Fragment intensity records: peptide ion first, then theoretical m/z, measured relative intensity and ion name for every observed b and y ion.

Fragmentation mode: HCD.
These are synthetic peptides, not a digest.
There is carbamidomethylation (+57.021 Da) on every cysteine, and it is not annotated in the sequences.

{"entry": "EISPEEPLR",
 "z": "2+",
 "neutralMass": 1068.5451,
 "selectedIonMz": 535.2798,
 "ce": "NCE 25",
 "peaks": [[175.119, 2, "y1"], [243.134, 17, "b2"], [330.166, 7, "b3"], [370.701, 100, "y6(2+)"], [385.256, 25, "y3"], [414.217, 60, "y7(2+)"], [514.298, 9, "y4"], [643.341, 6, "y5"], [740.394, 38, "y6"], [827.426, 38, "y7"]]}

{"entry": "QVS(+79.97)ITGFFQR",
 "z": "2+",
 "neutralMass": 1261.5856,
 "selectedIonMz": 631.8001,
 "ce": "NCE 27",
 "peaks": [[175.119, 7, "y1"], [228.134, 12, "b2"], [303.178, 8, "y2"], [378.195, 1, "y6(2+)"], [395.133, 4, "b3"], [450.246, 24, "y3"], [567.771, 1, "y9(2+)"], [597.314, 10, "y4"], [654.336, 59, "y5"], [755.383, 100, "y6"], [868.468, 13, "y7"], [1035.466, 28, "y8"], [1134.534, 1, "y9"]]}

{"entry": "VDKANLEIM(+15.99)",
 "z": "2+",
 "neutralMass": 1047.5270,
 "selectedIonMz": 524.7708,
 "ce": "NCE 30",
 "peaks": [[166.053, 100, "y1"], [215.103, 5, "b2"], [279.137, 47, "y2"], [343.198, 2, "b3"], [385.706, 4, "b7(2+)"], [408.180, 3, "y3"], [414.235, 5, "b4"], [521.264, 4, "y4"], [528.278, 6, "b5"], [641.362, 11, "b6"], [770.404, 24, "b7"], [834.439, 7, "y7"], [883.488, 17, "b8"], [949.466, 8, "y8"]]}

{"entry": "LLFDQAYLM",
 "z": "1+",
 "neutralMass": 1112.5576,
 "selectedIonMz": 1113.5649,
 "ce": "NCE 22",
 "peaks": [[227.175, 1, "b2"], [489.271, 4, "b4"], [617.329, 15, "b5"], [688.366, 49, "b6"], [740.328, 2, "y6"], [851.430, 100, "b7"], [887.397, 5, "y7"], [964.514, 83, "b8"]]}

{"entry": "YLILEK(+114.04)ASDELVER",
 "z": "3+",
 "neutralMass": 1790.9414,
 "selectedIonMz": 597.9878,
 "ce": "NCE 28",
 "peaks": [[175.119, 9, "y1"], [258.661, 1, "y4(2+)"], [277.155, 98, "b2"], [304.162, 17, "y2"], [390.239, 20, "b3"], [403.230, 28, "y3"], [424.211, 2, "y7(2+)"], [503.323, 3, "b4"], [516.314, 21, "y4"], [580.799, 39, "y9(2+)"], [632.365, 3, "b5"], [638.825, 1, "b10(2+)"], [645.320, 45, "y10(2+)"], [701.862, 79, "y11(2+)"], [758.404, 100, "y12(2+)"], [760.384, 22, "y6"], [814.946, 13, "y13(2+)"], [847.416, 50, "y7"], [874.503, 2, "b6"], [918.453, 46, "y8"], [945.540, 2, "b7"], [1160.591, 11, "y9"], [1276.642, 2, "b10"], [1289.633, 9, "y10"], [1402.717, 2, "y11"]]}